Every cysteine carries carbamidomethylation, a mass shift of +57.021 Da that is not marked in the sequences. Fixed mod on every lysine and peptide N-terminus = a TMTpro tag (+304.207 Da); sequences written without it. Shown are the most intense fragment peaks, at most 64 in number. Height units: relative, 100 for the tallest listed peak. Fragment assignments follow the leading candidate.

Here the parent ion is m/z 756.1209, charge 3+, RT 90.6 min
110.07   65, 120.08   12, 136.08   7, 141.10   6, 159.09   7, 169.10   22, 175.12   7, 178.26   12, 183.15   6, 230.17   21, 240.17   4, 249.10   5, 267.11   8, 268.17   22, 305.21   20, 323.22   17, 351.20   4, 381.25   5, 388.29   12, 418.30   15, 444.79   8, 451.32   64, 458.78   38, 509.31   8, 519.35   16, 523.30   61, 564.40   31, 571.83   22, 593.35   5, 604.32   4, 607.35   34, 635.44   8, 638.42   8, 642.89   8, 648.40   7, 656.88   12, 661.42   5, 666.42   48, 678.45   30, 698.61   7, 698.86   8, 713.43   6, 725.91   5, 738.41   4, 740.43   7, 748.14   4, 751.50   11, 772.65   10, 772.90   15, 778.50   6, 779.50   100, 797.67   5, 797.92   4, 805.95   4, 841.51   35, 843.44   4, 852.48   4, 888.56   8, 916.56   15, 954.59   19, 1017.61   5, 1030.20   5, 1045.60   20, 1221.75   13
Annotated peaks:
| m/z | ion |
|---|---|
| 451.32 | y1 |
| 564.40 | y2 |
| 678.45 | y3 |
| 841.51 | y4 |
| 954.59 | y5 |
| 1221.75 | y8 |
| 418.30 | b1 |
| 519.35 | b2 |
| 666.42 | b3 |
| 779.50 | b4 |
| 916.56 | b5 |
| 458.78 | b5++ |
| 1045.60 | b6 |
| 523.30 | b6++ |
| 571.83 | b7++ |
| 607.35 | b8++ |
| 656.88 | b9++ |
| 713.43 | b10++ |
| 661.42 | y3-NH3 |
| 648.40 | b3-H2O |
| 638.42 | a3 |
| 751.50 | a4 |
| 888.56 | a5 |
| 1017.61 | a6 |
| 141.10 | internal PA-CO |
| 169.10 | internal PA |
| 249.10 | internal HE-H2O |
| 267.11 | internal HE |
| 268.17 | internal PAV |
| 381.25 | internal PAVL |
| 110.07 | imm(H) |
| 120.08 | imm(F) |
| 136.08 | imm(Y) |
| 305.21 | whole tag |
Ranking:
  LTFLHEPAVLYNLK (confident)
Elemental formula: C96[13C]14H174N20[15N]4O26
Theoretical neutral mass: 2265.3382 Da
Precursor error: +1.2 ppm
Cleavages seen: 13 of 13
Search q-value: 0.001
Measured neutral mass: 2265.341 Da
Specificity: one end was not made by the enzyme
Order not fixed by the main ion series: none

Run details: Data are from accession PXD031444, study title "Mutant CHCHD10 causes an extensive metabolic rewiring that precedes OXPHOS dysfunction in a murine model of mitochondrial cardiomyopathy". The sample is from Mus musculus. The sample: material: heart. enzyme=trypsin. Instrument used: Orbitrap Fusion Lumos. Fragmentation used: HCD.